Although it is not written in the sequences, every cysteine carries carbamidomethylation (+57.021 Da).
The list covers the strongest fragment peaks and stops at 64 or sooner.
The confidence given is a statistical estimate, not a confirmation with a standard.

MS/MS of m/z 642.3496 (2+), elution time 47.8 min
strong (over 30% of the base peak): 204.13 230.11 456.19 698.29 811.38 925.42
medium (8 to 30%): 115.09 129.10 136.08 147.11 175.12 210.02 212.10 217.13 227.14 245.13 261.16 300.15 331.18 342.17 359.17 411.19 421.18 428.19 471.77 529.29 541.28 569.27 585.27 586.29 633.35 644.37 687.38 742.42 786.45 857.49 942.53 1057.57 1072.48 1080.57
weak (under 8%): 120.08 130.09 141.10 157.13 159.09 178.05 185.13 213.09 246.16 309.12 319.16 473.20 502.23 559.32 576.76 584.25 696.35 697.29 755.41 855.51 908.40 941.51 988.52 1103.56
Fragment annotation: [(147.11, "y1"), (204.13, "y2"), (319.16, "y3"), (529.29, "y5"), (742.42, "y7"), (855.51, "y8"), (942.53, "y9"), (471.77, "y9(2+)"), (1057.57, "y10"), (227.14, "b2"), (342.17, "b3"), (755.41, "b7"), (1080.57, "b10"), (129.10, "y1-H2O"), (130.09, "y1-NH3"), (411.19, "b4-H2O"), (633.35, "p-H2O(2+)")]
Sequence: (+27.99)-VVDSLGRPIDGK - 85%; or something unlisted - 15%
Chemical formula: C55H94N16O19
Theoretical neutral mass: 1282.6881 Da
Share of listed intensity explained: 27%
From protein: ATP synthase subunit alpha (atpA, P27179)
Position in protein: 108-119
Organism: Synechocystis sp.

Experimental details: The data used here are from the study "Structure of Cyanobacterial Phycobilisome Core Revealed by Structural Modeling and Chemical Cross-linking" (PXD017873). Species of origin: Synechocystis sp. PCC 6803 substr. GT-S. Sample conditions: treatment: BS3 chemical cross-linking. Protease: trypsin. Data were collected on Q Exactive HF.